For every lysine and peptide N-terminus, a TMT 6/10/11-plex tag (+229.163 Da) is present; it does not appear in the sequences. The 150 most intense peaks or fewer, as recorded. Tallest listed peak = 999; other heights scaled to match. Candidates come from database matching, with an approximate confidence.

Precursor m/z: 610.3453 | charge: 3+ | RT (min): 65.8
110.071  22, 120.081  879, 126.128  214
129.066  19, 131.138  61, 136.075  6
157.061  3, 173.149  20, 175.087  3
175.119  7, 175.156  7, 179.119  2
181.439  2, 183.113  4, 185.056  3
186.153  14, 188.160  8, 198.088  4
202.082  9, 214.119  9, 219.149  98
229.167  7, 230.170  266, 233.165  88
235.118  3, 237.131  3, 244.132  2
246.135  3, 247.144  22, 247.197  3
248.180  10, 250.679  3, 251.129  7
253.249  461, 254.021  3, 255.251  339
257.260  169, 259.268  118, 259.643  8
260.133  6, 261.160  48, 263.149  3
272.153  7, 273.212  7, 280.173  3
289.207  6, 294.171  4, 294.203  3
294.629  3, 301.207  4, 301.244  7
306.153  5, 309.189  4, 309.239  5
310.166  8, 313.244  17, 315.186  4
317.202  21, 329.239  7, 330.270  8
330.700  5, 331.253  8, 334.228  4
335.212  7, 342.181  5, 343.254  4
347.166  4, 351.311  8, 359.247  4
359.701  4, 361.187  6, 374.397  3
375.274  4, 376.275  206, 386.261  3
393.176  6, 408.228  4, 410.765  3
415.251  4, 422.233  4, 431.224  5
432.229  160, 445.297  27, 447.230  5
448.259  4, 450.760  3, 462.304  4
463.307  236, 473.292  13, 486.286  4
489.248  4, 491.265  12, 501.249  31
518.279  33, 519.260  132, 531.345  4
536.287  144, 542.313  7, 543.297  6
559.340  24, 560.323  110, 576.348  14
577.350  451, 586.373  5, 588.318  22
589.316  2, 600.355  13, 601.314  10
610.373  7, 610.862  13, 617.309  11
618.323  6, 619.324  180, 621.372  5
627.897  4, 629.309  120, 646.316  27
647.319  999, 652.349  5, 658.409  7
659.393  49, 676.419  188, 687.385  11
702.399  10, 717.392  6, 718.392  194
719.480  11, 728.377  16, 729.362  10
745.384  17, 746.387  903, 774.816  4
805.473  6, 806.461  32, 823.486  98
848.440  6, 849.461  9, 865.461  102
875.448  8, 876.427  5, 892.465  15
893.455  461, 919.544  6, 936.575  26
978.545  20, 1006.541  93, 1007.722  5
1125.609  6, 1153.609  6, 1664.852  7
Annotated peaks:
  376.275 y1
  463.307 y2
  577.350 y3
  676.419 y4
  823.486 y5
  936.575 y6
  317.202 b1
  432.229 b2
  519.260 b3
  647.319 b4
  746.387 b5
  893.455 b6
  1006.541 b7
  1153.609 b8
  359.247 y1-17
  445.297 y2-18
  559.340 y3-18
  560.323 y3-17
  280.173 y3-18^2+
  658.409 y4-18
  659.393 y4-17
  805.473 y5-18
  806.461 y5-17
  919.544 y6-17
  501.249 b3-18
  629.309 b4-18
  728.377 b5-18
  729.362 b5-17
  875.448 b6-18
  876.427 b6-17
  289.207 a1
  491.265 a3
  619.324 a4
  718.392 a5
  865.461 a6
  978.545 a7
  1125.609 a8
  202.082 int. NS
  214.119 int. VN
  219.149 int. VF-28
  233.165 int. FL-28
  247.144 int. VF
  261.160 int. FL
  361.187 int. FVN
  408.228 int. FLF
  120.081 imm F
  230.170 whole tag
  126.128 tag reporter
  131.138 tag reporter
Peptide: SDSQVFLFVNSK (secure, 99%)
Modifications: only the fixed ones
Formula: C78[13C]8H135N17[15N]2O24
Mass error: +0.2 ppm
Bond coverage: 11 of 11
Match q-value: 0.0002
Residues whose order the peaks leave open: none

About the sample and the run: Organism: Lathyrus oleraceus subsp. oleraceus. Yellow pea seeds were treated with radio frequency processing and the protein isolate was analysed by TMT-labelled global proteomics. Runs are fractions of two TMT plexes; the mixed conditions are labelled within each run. The digest was prepared with trypsin. Data were collected on Q Exactive.